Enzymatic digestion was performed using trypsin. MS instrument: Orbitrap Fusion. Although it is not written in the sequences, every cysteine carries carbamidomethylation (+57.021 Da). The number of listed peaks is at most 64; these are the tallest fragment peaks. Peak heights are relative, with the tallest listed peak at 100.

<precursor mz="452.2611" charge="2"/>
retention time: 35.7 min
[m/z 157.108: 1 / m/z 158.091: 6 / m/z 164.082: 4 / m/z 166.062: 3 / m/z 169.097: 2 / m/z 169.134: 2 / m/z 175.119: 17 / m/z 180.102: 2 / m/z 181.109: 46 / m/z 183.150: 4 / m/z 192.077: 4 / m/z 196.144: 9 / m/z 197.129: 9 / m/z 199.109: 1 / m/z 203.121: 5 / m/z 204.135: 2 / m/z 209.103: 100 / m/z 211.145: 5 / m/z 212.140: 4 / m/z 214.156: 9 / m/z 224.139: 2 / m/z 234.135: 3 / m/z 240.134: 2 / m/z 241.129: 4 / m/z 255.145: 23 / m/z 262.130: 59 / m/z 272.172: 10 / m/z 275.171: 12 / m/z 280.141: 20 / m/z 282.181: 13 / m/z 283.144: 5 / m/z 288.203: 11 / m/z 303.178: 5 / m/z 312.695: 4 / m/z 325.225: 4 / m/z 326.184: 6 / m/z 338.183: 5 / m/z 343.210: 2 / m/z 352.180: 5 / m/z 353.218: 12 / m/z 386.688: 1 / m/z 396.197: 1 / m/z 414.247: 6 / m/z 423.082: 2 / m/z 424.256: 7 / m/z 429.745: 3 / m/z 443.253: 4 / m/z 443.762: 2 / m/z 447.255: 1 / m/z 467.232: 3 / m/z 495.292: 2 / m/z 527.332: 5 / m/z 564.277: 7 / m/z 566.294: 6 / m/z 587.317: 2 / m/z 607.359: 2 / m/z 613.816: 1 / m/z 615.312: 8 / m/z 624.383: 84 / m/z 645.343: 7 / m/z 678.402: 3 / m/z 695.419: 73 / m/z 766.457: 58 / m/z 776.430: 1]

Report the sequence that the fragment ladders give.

The uncharged mass of the precursor at m/z 452.2611 (2+) is 902.508 Da.

The y ladder begins at 19.018 (water plus a proton) and is read from the C-terminus:
y1 175.119: +156.101 = R
y2 272.172: +97.053 = P
y3 343.210: +71.038 = A
y4 414.247: +71.037 = A
y5 527.332: +113.085 = L/I
y6 624.383: +97.051 = P
y7 695.419: +71.036 = A
y8 766.457: +71.038 = A
MH+ exceeds the last y ion by 137.06, corresponding to H

b series, read from the N-terminus, beginning at a proton (1.007):
b2 209.103: +208.096 = a gap consistent with A + H
b3 280.141: +71.038 = A

HAAPLAAPR matches; calculated mass 902.509 Da. The mass differences alone cannot distinguish L from I.

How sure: 0.99
Peak identities:
* 157.108 = y(1)-H2O
* 158.091 = y(1)-NH3
* 169.097 = int. AP
* 175.119 = y(1)
* 181.109 = a(2)
* 183.150 = int. PL-CO
* 209.103 = b(2)
* 211.145 = int. PL
* 240.134 = int. AAP
* 255.145 = y(2)-NH3
* 262.130 = b(3)-H2O
* 272.172 = y(2)
* 280.141 = b(3)
* 282.181 = int. APL
* 312.695 = y(6)^2
* 326.184 = y(3)-NH3
* 343.210 = y(3)
* 353.218 = int. AAPL
* 414.247 = y(4)
* 443.253 = prec-H2O^2
* 527.332 = y(5)
* 607.359 = y(6)-NH3
* 624.383 = y(6)
* 695.419 = y(7)
* 766.457 = y(8)